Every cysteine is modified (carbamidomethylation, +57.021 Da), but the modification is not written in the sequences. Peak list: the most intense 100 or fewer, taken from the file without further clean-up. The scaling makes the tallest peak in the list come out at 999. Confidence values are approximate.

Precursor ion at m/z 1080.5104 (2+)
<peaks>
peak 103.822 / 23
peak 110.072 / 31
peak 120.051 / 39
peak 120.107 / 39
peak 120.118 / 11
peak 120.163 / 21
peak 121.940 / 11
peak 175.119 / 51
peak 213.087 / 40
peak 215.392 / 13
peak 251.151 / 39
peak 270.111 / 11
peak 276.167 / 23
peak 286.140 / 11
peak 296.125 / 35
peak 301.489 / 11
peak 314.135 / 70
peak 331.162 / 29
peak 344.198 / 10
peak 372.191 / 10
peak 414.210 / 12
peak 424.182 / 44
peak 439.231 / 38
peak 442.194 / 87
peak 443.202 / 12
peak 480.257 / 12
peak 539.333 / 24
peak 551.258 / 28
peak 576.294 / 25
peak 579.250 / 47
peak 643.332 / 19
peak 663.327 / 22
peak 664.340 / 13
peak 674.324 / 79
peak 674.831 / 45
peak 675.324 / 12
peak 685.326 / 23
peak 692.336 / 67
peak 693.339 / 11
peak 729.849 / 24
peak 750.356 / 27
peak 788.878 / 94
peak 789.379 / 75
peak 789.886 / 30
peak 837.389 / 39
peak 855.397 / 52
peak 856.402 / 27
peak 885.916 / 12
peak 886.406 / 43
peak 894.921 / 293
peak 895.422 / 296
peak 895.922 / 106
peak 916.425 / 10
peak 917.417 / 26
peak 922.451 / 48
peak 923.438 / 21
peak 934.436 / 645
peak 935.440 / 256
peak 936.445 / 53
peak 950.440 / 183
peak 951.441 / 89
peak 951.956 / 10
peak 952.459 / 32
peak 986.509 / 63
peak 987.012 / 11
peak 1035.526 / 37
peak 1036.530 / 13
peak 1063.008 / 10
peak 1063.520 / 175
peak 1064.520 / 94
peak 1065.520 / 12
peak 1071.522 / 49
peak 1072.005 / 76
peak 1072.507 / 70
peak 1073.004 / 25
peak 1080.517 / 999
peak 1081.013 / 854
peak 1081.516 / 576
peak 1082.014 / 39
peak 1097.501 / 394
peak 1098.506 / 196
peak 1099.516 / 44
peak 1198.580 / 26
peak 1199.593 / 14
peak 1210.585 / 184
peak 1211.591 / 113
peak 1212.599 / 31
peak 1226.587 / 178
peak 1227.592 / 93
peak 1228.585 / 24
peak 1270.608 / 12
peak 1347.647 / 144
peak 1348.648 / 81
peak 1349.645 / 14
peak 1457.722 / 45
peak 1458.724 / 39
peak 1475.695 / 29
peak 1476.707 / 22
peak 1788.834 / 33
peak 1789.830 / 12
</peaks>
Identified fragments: 175.119 (y1+ +R) | 276.167 (y2+ +T) | 439.231 (y3+ +Y) | 576.294 (y4+ +H) | 663.327 (y5+ +S) | 750.356 (y6+ +S) | 837.389 (y7+ +S) | 934.436 (y8+ +P) | 1097.501 (y9+ +Y) | 1210.585 (y10+ +L) | 1347.647 (y11+ +H) | 674.324 (y11++) | 1475.695 (y12+ +Q) | 788.878 (y13++ +T) | 1788.834 (y15+ +PD) | 894.921 (y15++) | 372.191 (b3+ +[-17.0265]-QFI) | 685.326 (b6+ +PDT) | 950.440 (b8+ +QH) | 1063.520 (b9+ +L) | 1226.587 (b10+ +Y) | 916.425 (y8-H2O+) | 917.417 (y8-NH3+) | 729.849 (y12-NH3++) | 885.916 (y15-H2O++) | 886.406 (y15-NH3++) | 344.198 (a3+) | 1035.526 (a9+) | 1071.522 (prec-H2O++) | 1072.005 (prec-NH3++) | 1080.517 (prec++) | 213.087 (int(PD)) | 251.151 (int(HL)) | 296.125 (int(PDT-H2O)) | 314.135 (int(PDT)) | 442.194 (int(PDTQ)) | 480.257 (int(TQHL)) | 579.250 (int(PDTQH)) | 692.336 (int(PDTQHL)) | 110.072 (immonium H) | 443.202 (int(PDTQ) isotope) | 674.831 (y11++ isotope) | 693.339 (int(PDTQHL) isotope) | 789.379 (y13++ isotope) | 789.886 (y13++ 2nd isotope) | 895.422 (y15++ isotope) | 895.922 (y15++ 2nd isotope) | 935.440 (y8+ isotope) | 936.445 (y8+ 2nd isotope) | 951.441 (b8+ isotope) | 1036.530 (a9+ isotope) | 1064.520 (b9+ isotope) | 1065.520 (b9+ 2nd isotope) | 1072.507 (prec-NH3++ isotope) | 1073.004 (prec-NH3++ 2nd isotope) | 1081.013 (prec++ isotope) | 1081.516 (prec++ 2nd isotope) | 1082.014 (prec++ 3rd isotope) | 1098.506 (y9+ isotope) | 1099.516 (y9+ 2nd isotope) | 1211.591 (y10+ isotope) | 1212.599 (y10+ 2nd isotope) | 1227.592 (b10+ isotope) | 1228.585 (b10+ 2nd isotope) | 1348.648 (y11+ isotope) | 1349.645 (y11+ 2nd isotope) | 1476.707 (y12+ isotope) | 1789.830 (y15+ isotope)
Rank 1: [-17.0265]-QFIPDTQHLYPSSSHYTR
Match confidence: very strong
Backbone bonds with an ion: 14 of 17; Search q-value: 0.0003; Neutral mass: 2159.006 Da; Stretches of unproven order: Q1-I3, P4-D5

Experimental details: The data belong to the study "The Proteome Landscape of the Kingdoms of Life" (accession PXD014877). Experimental condition: organism: Gallus gallus; fraction: high-pH fraction 7. Cleaved with trypsin. Acquisition details: instrument Q Exactive, fragmentation HCD.